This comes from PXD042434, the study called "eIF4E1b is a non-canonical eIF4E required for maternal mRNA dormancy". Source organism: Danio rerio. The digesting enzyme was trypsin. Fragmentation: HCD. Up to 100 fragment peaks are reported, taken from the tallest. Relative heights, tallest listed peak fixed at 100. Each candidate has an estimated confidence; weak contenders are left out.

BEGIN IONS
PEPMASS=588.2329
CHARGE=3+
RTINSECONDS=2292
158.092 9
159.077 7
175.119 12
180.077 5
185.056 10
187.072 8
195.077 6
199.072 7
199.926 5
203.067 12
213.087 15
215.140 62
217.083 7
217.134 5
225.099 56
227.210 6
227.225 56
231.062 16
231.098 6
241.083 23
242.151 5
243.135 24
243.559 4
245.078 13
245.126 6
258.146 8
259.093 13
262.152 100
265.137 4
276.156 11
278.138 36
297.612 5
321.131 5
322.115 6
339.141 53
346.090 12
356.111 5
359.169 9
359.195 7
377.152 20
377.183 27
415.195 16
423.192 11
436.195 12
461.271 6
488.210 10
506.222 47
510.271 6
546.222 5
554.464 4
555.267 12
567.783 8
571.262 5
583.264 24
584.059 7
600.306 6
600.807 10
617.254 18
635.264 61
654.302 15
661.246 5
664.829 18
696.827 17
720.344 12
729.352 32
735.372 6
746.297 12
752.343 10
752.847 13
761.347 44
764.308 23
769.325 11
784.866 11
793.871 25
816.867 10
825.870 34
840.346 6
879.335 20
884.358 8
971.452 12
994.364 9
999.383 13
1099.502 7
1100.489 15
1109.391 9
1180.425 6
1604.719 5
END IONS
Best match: SHNPFADDDEEEDSR, 99%
Modified residues: none
Chemical formula: C70H99N21O33
Monoisotopic mass: 1761.6714 Da
Matched intensity: 53%
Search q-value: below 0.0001
Protein match: Synaptosomal-associated protein 29 isoform X1 (snap29, A0AC58G757)
Protein positions: 7-21
Precursor neutral mass: 1761.677 Da
Fragment ions: 158.092 is y(1)-NH3; 159.077 is int. AD-CO; 175.119 is y(1); 185.056 is int. DS-H2O; 187.072 is int. AD; 203.067 is int. DS; 217.083 is int. DE-CO; 225.099 is b(2); 231.062 is int. DD; 231.098 is int. EE-CO; 241.083 is int. EE-H2O; 245.078 is int. DE; 245.126 is y(2)-NH3; 259.093 is int. EE; 262.152 is y(2); 321.131 is b(3)-H2O; 322.115 is b(3)-NH3; 339.141 is b(3); 346.090 is int. DDD; 359.169 is y(3)-H2O; 377.183 is y(3); 436.195 is b(4); 488.210 is y(4)-H2O; 506.222 is y(4); 546.222 is int. PFADD; 555.267 is a(5); 583.264 is b(5); 617.254 is y(5)-H2O; 635.264 is y(5); 654.302 is b(6); 661.246 is int. PFADDD; 746.297 is y(6)-H2O; 764.308 is y(6); 769.325 is b(7); 879.335 is y(7); 884.358 is b(8); 994.364 is y(8); 999.383 is b(9); 1109.391 is y(9); 1180.425 is y(10)